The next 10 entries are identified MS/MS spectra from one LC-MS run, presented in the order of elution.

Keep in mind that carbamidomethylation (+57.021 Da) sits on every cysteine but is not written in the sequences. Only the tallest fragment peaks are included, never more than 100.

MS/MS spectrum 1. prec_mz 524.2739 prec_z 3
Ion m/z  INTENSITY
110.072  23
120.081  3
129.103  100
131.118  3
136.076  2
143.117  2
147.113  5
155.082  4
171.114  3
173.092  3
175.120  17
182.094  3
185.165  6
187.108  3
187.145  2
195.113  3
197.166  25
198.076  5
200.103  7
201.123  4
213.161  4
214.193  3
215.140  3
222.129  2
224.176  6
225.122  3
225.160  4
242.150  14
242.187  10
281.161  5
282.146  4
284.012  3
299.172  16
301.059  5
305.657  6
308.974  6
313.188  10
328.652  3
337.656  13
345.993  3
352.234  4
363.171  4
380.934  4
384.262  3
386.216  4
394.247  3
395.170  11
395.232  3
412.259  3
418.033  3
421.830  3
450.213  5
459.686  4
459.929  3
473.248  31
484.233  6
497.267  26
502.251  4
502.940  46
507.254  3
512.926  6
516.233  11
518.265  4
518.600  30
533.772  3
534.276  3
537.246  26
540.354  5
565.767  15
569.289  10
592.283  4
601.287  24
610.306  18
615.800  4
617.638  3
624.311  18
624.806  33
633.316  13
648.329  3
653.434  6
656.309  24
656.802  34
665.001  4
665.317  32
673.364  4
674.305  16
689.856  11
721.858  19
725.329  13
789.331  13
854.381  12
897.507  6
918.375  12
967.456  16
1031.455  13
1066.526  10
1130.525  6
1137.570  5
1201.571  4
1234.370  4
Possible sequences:
1. KIQAVLEDHSQM[Oxidation]R | 0.99
Mods: oxidation on M12
Molecular formula: C65H111N21O22S
Ion assignments: 110.07 = H immonium; 143.12 = AV-CO internal; 171.11 = AV internal; 175.12 = y1; 185.17 = VL-CO internal; 200.10 = QA internal; 213.16 = VL internal; 214.19 = a2; 224.18 = b2-H2O; 225.16 = b2-NH3; 242.15 = IQ internal; 242.19 = b2; 299.17 = QAV internal; 305.66 = y5-CH4SO++; 313.19 = IQA internal; 328.65 = y5-H2O++; 337.66 = y5++; 352.23 = b3-H2O; 363.17 = y6-CH4SO++; 386.22 = y3-CH4SO; 395.17 = y6++; 412.26 = IQAV internal; 450.21 = y3; 459.69 = y7++; 473.25 = y4-CH4SO; 484.23 = y8-CH4SO++; 502.94 = prec-CH4SO+++; 516.23 = y8++; 518.27 = prec-H2O+++; 518.60 = prec-NH3+++; 533.77 = y9-CH4SO++; 534.28 = y9-CH4SO++ isotope; 537.25 = y4; 540.35 = b5; 565.77 = y9++; 569.29 = y10-CH4SO++; 592.28 = y10-H2O++; 601.29 = y10++; 610.31 = y5-CH4SO; 633.32 = y11-CH4SO++; 653.43 = b6; 656.31 = y11-H2O++; 656.80 = y11-NH3++; 665.32 = y11++; 674.31 = y5; 689.86 = y12-CH4SO++; 721.86 = y12++; 725.33 = y6-CH4SO; 789.33 = y6; 854.38 = y7-CH4SO; 897.51 = b8; 918.38 = y7; 967.46 = y8-CH4SO; 1031.46 = y8; 1066.53 = y9-CH4SO; 1130.53 = y9; 1137.57 = y10-CH4SO; 1201.57 = y10

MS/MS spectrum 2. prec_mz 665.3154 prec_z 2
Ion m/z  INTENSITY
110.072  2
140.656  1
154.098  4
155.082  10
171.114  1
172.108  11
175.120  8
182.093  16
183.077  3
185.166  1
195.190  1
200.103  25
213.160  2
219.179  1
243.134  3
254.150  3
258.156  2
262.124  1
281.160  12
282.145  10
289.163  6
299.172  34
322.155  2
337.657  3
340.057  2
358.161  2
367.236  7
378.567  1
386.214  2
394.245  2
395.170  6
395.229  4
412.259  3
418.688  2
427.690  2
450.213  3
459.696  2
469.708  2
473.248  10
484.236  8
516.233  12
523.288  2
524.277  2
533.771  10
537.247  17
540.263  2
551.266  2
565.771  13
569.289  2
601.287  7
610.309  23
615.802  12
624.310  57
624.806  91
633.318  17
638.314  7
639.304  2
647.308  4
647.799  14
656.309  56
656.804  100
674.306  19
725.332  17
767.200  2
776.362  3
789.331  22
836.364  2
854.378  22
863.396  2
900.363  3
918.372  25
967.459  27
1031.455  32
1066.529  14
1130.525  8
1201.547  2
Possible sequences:
1. QAVLEDHSQM[Oxidation]R | 0.99
Mods: oxidation on M10
Molecular formula: C53H88N18O20S
Ion assignments: 110.07 = H immonium; 171.11 = AV internal; 172.11 = a2; 175.12 = y1; 182.09 = b2-H2O; 183.08 = b2-NH3; 185.17 = VL-CO internal; 200.10 = b2; 213.16 = VL internal; 243.13 = LE internal; 258.16 = y2-CH4SO; 281.16 = b3-H2O; 282.15 = b3-NH3; 299.17 = b3; 322.16 = y2; 337.66 = y5++; 358.16 = LED internal; 386.21 = y3-CH4SO; 394.25 = b4-H2O; 395.17 = y6++; 395.23 = b4-NH3; 412.26 = b4; 427.69 = y7-CH4SO++; 450.21 = y3; 459.70 = y7++; 473.25 = y4-CH4SO; 484.24 = y8-CH4SO++; 516.23 = y8++; 523.29 = b5-H2O; 524.28 = b5-NH3; 533.77 = y9-CH4SO++; 537.25 = y4; 565.77 = y9++; 569.29 = y10-CH4SO++; 601.29 = y10++; 610.31 = y5-CH4SO; 633.32 = prec-CH4SO++; 638.31 = b6-H2O; 639.30 = b6-NH3; 656.31 = prec-H2O++; 656.80 = prec-NH3++; 674.31 = y5; 725.33 = y6-CH4SO; 776.36 = b7-NH3; 789.33 = y6; 854.38 = y7-CH4SO; 863.40 = b8-NH3; 900.36 = y7-H2O; 918.37 = y7; 967.46 = y8-CH4SO; 1031.46 = y8; 1066.53 = y9-CH4SO; 1130.53 = y9

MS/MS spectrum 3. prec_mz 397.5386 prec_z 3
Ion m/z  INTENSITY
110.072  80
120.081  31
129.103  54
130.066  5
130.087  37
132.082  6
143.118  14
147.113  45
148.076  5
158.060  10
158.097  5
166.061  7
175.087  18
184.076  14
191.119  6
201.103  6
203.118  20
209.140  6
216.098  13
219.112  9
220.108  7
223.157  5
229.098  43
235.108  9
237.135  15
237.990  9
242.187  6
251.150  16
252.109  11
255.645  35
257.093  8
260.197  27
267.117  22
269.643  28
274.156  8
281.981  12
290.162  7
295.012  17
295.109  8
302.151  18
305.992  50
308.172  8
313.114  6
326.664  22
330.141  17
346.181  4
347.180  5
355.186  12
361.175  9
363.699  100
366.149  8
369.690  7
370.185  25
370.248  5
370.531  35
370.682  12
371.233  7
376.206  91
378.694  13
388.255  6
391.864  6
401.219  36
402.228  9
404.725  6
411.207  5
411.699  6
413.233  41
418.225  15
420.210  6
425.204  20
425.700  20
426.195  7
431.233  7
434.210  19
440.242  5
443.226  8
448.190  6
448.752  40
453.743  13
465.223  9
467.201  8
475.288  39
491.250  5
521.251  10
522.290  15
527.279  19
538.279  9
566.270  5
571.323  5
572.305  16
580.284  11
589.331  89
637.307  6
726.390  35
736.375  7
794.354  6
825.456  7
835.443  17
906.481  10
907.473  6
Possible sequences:
1. M[Oxidation]FAVHNSQLK | 0.99
Mods: oxidation on M1
Molecular formula: C52H83N15O15S
Ion assignments: 110.07 = H immonium; 120.08 = F immonium; 129.10 = y1-H2O; 130.09 = y1-NH3; 147.11 = y1; 242.19 = y2-H2O; 260.20 = y2; 267.12 = a2; 295.11 = b2; 302.15 = b3-CH4SO; 308.17 = AVH internal; 330.14 = NSQ internal; 355.19 = y6-NH3++; 363.70 = y6++; 366.15 = b3; 370.25 = y3-H2O; 371.23 = y3-NH3; 376.21 = prec-CH4SO+++; 388.26 = y3; 391.86 = prec-NH3+++; 401.22 = b4-CH4SO; 413.23 = y7++; 440.24 = y8-NH3++; 443.23 = NSQL internal; 448.75 = y8++; 467.20 = HNSQ internal; 475.29 = y4; 522.29 = y9++; 538.28 = b5-CH4SO; 571.32 = y5-H2O; 572.31 = y5-NH3; 589.33 = y5; 726.39 = y6; 825.46 = y7

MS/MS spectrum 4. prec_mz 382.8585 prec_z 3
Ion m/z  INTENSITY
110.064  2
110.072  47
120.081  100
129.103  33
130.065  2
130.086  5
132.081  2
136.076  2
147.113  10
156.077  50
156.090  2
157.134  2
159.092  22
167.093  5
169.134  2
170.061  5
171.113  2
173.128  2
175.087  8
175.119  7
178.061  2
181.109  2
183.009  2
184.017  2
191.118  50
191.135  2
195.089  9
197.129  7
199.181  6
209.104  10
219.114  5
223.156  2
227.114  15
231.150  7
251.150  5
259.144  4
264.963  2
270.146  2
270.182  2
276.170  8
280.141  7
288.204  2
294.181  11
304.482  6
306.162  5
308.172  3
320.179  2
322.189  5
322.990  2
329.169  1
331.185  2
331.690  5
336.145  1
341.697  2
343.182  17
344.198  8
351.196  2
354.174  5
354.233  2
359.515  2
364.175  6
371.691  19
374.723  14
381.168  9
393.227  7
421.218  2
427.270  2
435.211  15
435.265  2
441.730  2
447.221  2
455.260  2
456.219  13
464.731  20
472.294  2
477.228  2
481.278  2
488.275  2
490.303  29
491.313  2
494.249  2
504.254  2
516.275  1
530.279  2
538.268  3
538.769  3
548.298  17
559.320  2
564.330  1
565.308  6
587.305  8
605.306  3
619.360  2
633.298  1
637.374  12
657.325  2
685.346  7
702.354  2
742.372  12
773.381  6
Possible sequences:
1. AFWGHLAHAH | 0.99
Mods: none
Molecular formula: C55H71N17O11
Ion assignments: 110.07 = H immonium; 120.08 = F immonium; 156.08 = y1; 159.09 = W immonium; 167.09 = GH-CO internal; 191.12 = a2; 195.09 = GH internal; 209.10 = y2-H2O; 219.11 = b2; 223.16 = HL-CO internal; 227.11 = y2; 251.15 = HL internal; 280.14 = AHA internal; 308.17 = GHL internal; 322.19 = HLA internal; 343.18 = y6++; 364.18 = y3; 371.69 = y7++; 381.17 = WGH internal; 393.23 = LAHA internal; 435.21 = y4; 464.73 = y8++; 494.25 = WGHL internal; 538.27 = y9++; 538.77 = y9++ isotope; 548.30 = y5; 685.35 = y6; 742.37 = y7

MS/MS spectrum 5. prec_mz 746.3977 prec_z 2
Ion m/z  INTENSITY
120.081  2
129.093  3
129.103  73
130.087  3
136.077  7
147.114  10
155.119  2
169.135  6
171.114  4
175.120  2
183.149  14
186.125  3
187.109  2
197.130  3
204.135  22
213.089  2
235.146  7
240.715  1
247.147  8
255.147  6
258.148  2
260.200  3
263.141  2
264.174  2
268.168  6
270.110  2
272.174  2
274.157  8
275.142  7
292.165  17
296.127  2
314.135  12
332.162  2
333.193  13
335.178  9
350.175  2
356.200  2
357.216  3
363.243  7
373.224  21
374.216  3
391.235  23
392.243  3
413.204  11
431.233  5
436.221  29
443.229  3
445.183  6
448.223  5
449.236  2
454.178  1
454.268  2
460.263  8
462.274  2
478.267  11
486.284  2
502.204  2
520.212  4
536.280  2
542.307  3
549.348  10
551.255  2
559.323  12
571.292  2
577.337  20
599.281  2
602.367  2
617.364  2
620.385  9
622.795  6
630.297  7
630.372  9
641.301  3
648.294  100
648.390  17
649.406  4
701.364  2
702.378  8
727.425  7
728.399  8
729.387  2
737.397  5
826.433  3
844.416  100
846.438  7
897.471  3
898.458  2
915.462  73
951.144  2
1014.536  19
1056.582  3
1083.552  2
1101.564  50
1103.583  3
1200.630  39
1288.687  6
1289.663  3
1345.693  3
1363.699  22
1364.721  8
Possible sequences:
1. KYVSVAPVPDTMGK | 0.99
Mods: none
Molecular formula: C67H110N16O20S
Ion assignments: 129.10 = y1-H2O; 130.09 = y1-NH3; 136.08 = Y immonium; 147.11 = y1; 169.14 = PV-CO internal; 171.11 = VA internal; 186.13 = y2-H2O; 187.11 = y2-NH3; 197.13 = PV internal; 204.14 = y2; 213.09 = PD internal; 235.15 = YV-CO internal; 258.15 = SVA internal; 263.14 = YV internal; 264.17 = a2; 268.17 = VAP internal; 274.16 = b2-H2O; 275.14 = b2-NH3; 292.17 = b2; 296.13 = PDT-H2O internal; 314.14 = PDT internal; 332.16 = YVS-H2O internal; 335.18 = y3; 350.18 = YVS internal; 357.22 = VSVA internal; 363.24 = a3; 373.22 = b3-H2O; 391.24 = b3; 413.20 = VPDT internal; 436.22 = y4; 449.24 = y9-H2O++; 460.26 = b4-H2O; 462.27 = b9-H2O++; 478.27 = b4; 551.26 = y5; 559.32 = b5-H2O; 577.34 = b5; 630.30 = y6-H2O; 630.37 = b6-H2O; 641.30 = PVPDTM internal; 648.29 = y6; 727.43 = b7-H2O; 728.40 = b7-NH3; 737.40 = prec-H2O++; 844.42 = y8; 915.46 = y9; 1014.54 = y10; 1056.58 = b10; 1083.55 = y11-H2O; 1101.56 = y11; 1200.63 = y12; 1345.69 = b13; 1363.70 = y13

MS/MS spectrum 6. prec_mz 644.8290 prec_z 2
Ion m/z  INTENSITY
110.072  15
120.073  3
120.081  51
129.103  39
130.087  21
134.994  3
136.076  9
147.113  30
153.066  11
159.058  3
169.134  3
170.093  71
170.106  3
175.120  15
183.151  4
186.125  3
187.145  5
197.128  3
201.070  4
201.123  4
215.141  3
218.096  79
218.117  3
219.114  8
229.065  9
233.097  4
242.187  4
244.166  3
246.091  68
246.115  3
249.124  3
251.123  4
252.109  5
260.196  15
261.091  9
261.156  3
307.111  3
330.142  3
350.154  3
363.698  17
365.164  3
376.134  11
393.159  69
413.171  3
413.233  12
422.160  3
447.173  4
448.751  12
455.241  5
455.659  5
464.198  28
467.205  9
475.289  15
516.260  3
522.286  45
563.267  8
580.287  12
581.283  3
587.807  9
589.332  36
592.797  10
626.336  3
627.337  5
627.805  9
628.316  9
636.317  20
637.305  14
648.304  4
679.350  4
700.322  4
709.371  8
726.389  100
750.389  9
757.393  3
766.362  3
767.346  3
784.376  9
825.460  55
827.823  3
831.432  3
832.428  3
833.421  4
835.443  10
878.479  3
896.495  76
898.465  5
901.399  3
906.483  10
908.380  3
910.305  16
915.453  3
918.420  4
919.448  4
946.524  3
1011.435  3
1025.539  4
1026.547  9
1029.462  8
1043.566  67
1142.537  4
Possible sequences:
1. NMFAVHNSQLK | 0.99
Mods: none
Molecular formula: C56H89N17O16S
Ion assignments: 110.07 = H immonium; 120.08 = F immonium; 129.10 = y1-H2O; 130.09 = y1-NH3; 147.11 = y1; 218.10 = a2; 219.11 = FA internal; 229.07 = b2-NH3; 242.19 = y2-H2O; 246.09 = b2; 252.11 = HN internal; 260.20 = y2; 330.14 = NSQ internal; 350.15 = MFA internal; 363.70 = y6++; 365.16 = a3; 376.13 = b3-NH3; 393.16 = b3; 413.23 = y7++; 447.17 = b4-NH3; 448.75 = y8++; 455.24 = FAVH internal; 464.20 = b4; 475.29 = y4; 522.29 = y9++; 563.27 = b5; 587.81 = y10++; 589.33 = y5; 636.32 = prec-NH3++; 700.32 = b6; 709.37 = y6-NH3; 726.39 = y6; 825.46 = y7; 878.48 = y8-H2O; 896.50 = y8; 901.40 = b8; 1026.55 = y9-NH3; 1029.46 = b9; 1043.57 = y9; 1142.54 = b10

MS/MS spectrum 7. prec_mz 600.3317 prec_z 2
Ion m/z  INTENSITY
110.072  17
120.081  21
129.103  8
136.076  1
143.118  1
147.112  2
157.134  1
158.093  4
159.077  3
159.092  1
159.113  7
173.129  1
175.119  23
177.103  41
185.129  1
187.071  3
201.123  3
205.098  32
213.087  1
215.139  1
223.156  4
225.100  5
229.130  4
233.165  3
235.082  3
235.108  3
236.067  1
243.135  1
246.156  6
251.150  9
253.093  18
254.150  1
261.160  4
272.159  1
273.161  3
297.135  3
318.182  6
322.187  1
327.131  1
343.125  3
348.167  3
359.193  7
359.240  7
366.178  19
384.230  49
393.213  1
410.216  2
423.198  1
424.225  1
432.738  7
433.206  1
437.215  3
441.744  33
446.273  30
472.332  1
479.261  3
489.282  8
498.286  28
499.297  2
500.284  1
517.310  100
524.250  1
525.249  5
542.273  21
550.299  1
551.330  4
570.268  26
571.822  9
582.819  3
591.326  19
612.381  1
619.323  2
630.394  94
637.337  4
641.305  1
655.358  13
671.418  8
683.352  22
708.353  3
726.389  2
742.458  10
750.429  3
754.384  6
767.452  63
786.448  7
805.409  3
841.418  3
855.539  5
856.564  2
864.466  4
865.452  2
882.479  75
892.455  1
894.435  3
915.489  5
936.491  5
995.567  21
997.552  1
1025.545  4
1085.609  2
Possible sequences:
1. GFIDHLASLAR | 0.99
Mods: none
Molecular formula: C54H86N16O15
Ion assignments: 110.07 = H immonium; 120.08 = F immonium; 157.13 = LA-CO internal; 158.09 = y1-NH3; 159.08 = AS internal; 173.13 = SL-CO internal; 175.12 = y1; 177.10 = a2; 185.13 = LA internal; 201.12 = SL internal; 205.10 = b2; 223.16 = HL-CO internal; 225.10 = DH-CO internal; 229.13 = y2-NH3; 233.17 = FI-CO internal; 246.16 = y2; 251.15 = HL internal; 253.09 = DH internal; 254.15 = LAS-H2O internal; 261.16 = FI internal; 272.16 = LAS internal; 318.18 = b3; 322.19 = HLA internal; 359.24 = y3; 366.18 = IDH internal; 384.23 = y7++; 432.74 = y8-H2O++; 433.21 = b4; 437.22 = DHLA internal; 441.74 = y8++; 446.27 = y4; 479.26 = IDHL internal; 489.28 = y9-H2O++; 498.29 = y9++; 499.30 = y5-H2O; 500.28 = y5-NH3; 517.31 = y5; 542.27 = a5; 570.27 = b5; 571.82 = y10++; 591.33 = prec-H2O++; 612.38 = y6-H2O; 630.39 = y6; 655.36 = a6; 683.35 = b6; 750.43 = y7-NH3; 754.38 = b7; 767.45 = y7; 841.42 = b8; 864.47 = y8-H2O; 865.45 = y8-NH3; 882.48 = y8; 936.49 = b9-H2O; 995.57 = y9; 997.55 = a10; 1025.55 = b10

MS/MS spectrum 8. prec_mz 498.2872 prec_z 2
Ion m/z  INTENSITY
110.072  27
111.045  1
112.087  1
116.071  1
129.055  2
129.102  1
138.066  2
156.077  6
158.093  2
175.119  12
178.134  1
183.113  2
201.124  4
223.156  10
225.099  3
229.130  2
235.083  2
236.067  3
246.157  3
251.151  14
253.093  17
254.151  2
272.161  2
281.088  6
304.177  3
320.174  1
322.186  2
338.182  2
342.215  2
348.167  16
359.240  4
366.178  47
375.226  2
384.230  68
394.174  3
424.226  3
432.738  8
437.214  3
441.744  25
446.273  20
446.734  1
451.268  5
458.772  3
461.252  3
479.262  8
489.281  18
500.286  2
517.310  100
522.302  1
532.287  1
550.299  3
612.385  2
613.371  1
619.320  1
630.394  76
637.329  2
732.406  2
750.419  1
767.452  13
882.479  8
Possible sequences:
1. IDHLASLAR | 0.99
Mods: none
Molecular formula: C43H74N14O13
Ion assignments: 110.07 = H immonium; 112.09 = R-NH3 immonium; 158.09 = y1-NH3; 175.12 = y1; 201.12 = a2; 223.16 = HL-CO internal; 225.10 = DH-CO internal; 229.13 = y2-NH3; 246.16 = y2; 251.15 = HL internal; 253.09 = DH internal; 254.15 = LAS-H2O internal; 272.16 = LAS internal; 322.19 = HLA internal; 338.18 = a3; 342.22 = y3-NH3; 348.17 = b3-H2O; 359.24 = y3; 366.18 = b3; 375.23 = y7-H2O++; 384.23 = y7++; 432.74 = y8-H2O++; 437.21 = DHLA internal; 441.74 = y8++; 446.27 = y4; 451.27 = a4; 461.25 = b4-H2O; 479.26 = b4; 489.28 = prec-H2O++; 500.29 = y5-NH3; 517.31 = y5; 522.30 = a5; 532.29 = b5-H2O; 550.30 = b5; 612.39 = y6-H2O; 613.37 = y6-NH3; 619.32 = b6-H2O; 630.39 = y6; 637.33 = b6; 732.41 = b7-H2O; 750.42 = b7; 767.45 = y7; 882.48 = y8

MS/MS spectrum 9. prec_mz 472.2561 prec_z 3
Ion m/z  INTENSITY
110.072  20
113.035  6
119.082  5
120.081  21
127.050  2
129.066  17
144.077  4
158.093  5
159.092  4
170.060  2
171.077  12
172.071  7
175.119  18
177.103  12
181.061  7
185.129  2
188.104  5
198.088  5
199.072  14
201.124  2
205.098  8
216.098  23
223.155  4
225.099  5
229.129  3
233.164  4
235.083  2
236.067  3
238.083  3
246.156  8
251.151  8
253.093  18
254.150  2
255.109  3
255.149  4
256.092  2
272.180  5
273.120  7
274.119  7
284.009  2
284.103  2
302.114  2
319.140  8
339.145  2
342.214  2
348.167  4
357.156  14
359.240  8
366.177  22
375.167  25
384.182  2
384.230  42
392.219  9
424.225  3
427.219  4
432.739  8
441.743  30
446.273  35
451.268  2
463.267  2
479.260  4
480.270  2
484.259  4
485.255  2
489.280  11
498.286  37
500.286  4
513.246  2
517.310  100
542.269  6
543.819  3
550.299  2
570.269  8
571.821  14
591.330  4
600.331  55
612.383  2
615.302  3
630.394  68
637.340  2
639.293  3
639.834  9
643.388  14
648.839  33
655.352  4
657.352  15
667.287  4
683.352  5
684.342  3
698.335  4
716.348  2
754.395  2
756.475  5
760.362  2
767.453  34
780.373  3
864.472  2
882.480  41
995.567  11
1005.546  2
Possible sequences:
1. TNGFIDHLASLAR | 0.99
Mods: none
Molecular formula: C62H99N19O19
Ion assignments: 110.07 = H immonium; 120.08 = F immonium; 144.08 = NG-CO internal; 158.09 = y1-NH3; 172.07 = NG internal; 175.12 = y1; 177.10 = GF-CO internal; 185.13 = LA internal; 188.10 = a2; 198.09 = b2-H2O; 199.07 = b2-NH3; 201.12 = SL internal; 205.10 = GF internal; 216.10 = b2; 223.16 = HL-CO internal; 225.10 = DH-CO internal; 229.13 = y2-NH3; 246.16 = y2; 251.15 = HL internal; 253.09 = DH internal; 255.11 = b3-H2O; 256.09 = b3-NH3; 273.12 = b3; 319.14 = NGF internal; 342.21 = y3-NH3; 359.24 = y3; 366.18 = IDH internal; 384.18 = b7-H2O++; 384.23 = y7++; 432.74 = y8-H2O++; 441.74 = y8++; 446.27 = y4; 479.26 = IDHL internal; 489.28 = y9-H2O++; 498.29 = y9++; 500.29 = y5-NH3; 513.25 = FIDH internal; 517.31 = y5; 571.82 = y10++; 591.33 = y11-H2O++; 600.33 = y11++; 612.38 = y6-H2O; 630.39 = y6; 648.84 = y12-NH3++; 657.35 = y12++; 767.45 = y7; 864.47 = y8-H2O; 882.48 = y8; 995.57 = y9

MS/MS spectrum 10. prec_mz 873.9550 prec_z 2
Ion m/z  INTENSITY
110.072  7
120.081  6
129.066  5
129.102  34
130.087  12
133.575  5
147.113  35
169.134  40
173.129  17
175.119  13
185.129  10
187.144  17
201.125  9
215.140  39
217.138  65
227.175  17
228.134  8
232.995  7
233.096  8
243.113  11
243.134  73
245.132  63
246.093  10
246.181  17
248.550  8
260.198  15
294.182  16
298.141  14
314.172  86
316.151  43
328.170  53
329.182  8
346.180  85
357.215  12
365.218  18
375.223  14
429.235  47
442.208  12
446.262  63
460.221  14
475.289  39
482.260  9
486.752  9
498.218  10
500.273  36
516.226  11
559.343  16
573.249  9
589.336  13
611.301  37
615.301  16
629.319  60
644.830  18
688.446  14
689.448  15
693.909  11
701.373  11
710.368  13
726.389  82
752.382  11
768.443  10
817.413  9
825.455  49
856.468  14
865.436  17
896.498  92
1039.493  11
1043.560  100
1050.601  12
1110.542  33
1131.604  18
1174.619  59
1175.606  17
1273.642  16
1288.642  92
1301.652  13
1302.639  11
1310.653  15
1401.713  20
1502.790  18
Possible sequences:
1. LMTINMFAVHNSQLK | 0.99
Mods: none
Molecular formula: C77H127N21O21S2
Ion assignments: 110.07 = H immonium; 120.08 = F immonium; 129.10 = y1-H2O; 130.09 = y1-NH3; 147.11 = y1; 187.14 = TI-CO internal; 215.14 = TI internal; 217.14 = a2; 228.13 = IN internal; 233.10 = MT internal; 245.13 = b2; 246.09 = NM internal; 260.20 = y2; 328.17 = b3-H2O; 329.18 = TIN internal; 346.18 = b3; 460.22 = MTIN internal; 475.29 = y4; 589.34 = y5; 644.83 = y11++; 701.37 = y12++; 726.39 = y6; 817.41 = y14++; 825.46 = y7; 865.44 = prec-NH3++; 896.50 = y8; 1043.56 = y9; 1174.62 = y10; 1288.64 = y11; 1401.71 = y12; 1502.79 = y13

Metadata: The origin of the sample is Homo sapiens. Precursor fragmentation: HCD.